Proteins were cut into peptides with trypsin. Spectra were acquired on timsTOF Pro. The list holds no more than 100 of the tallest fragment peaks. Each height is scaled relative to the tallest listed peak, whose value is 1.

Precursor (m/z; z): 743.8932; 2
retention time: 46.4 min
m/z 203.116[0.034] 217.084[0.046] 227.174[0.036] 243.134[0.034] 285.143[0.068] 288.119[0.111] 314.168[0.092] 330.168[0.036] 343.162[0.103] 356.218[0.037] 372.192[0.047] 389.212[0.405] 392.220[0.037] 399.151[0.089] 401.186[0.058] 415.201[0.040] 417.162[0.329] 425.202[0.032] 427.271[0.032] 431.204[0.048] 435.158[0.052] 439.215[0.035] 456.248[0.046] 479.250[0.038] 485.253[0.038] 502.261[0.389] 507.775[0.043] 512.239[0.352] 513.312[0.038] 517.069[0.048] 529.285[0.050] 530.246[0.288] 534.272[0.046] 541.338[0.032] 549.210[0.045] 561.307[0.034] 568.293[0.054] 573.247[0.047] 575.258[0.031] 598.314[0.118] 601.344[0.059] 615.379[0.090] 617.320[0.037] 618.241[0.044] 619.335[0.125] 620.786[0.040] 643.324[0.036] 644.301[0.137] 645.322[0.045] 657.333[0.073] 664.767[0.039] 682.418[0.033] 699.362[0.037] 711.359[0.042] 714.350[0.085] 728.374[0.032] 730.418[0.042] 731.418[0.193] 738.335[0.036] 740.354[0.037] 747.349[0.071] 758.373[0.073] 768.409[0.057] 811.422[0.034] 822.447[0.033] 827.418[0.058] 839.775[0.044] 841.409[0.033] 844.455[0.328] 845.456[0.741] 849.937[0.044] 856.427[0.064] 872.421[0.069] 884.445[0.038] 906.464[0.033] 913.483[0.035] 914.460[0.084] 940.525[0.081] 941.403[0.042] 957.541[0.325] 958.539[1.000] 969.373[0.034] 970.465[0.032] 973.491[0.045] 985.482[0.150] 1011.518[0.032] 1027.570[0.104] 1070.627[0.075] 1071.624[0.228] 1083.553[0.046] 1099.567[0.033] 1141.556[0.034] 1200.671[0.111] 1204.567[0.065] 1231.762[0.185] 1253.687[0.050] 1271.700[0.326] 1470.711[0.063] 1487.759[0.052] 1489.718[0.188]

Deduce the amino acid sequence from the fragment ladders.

The precursor's neutral mass is 1485.772 Da, given m/z 743.8932 and charge 2+.

For the y series, read from the C-terminus and start from water plus a proton (19.018):
y? 389.212: +370.194 = a gap, not read here
y? 615.379: +226.167 = a mass that would fit L/I + L/I
y? 730.418: +115.039 = D
y? 844.455: +114.037 = N
y? 957.541: +113.086 = L/I
y? 1070.627: +113.086 = L/I
Spacing between the final y ion and MH+: 416.15 = a gap, not read here

b ladder from the N-terminus, baseline proton = 1.007:
b2 217.084: +216.077 = a mass that would fit D + T, or E + S
b3 288.119: +71.035 = A
b4 417.162: +129.043 = E
b5 530.246: +113.084 = L/I
b6 643.324: +113.078 = L/I
b? 985.482: +342.158 = a gap, not read here

The complement of y 615.379 lies 113.07 from b 985.482: L/I
The complement of y 389.212 lies 113.09 from b 985.482: L/I

That gives <216.077>AELLNDLL<370.194>; these steps do not settle the rest. Read L as L or I.

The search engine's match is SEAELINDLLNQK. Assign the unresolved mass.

216.077 Da is SE, whose residues add up to 216.075.
370.194 Da is NQK, whose residues add up to 370.196.
Peptide mass: 1485.767 Da (calculated).

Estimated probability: 0.99
Peak identities: 389.212 -> y3+ | 615.379 -> y5+ | 730.418 -> y6+ | 844.455 -> y7+ | 957.541 -> y8+ | 1070.627 -> y9+ | 217.084 -> b2+ | 288.119 -> b3+ | 417.162 -> b4+ | 530.246 -> b5+ | 643.324 -> b6+ | 985.482 -> b9+ | 372.192 -> y3-NH3+ | 827.418 -> y7-NH3+ | 940.525 -> y8-NH3+ | 1253.687 -> y11-NH3+ | 399.151 -> b4-H2O+ | 512.239 -> b5-H2O+ | 740.354 -> b7-NH3+ | 343.162 -> internal IND | 356.218 -> internal ELI | 456.248 -> internal LIND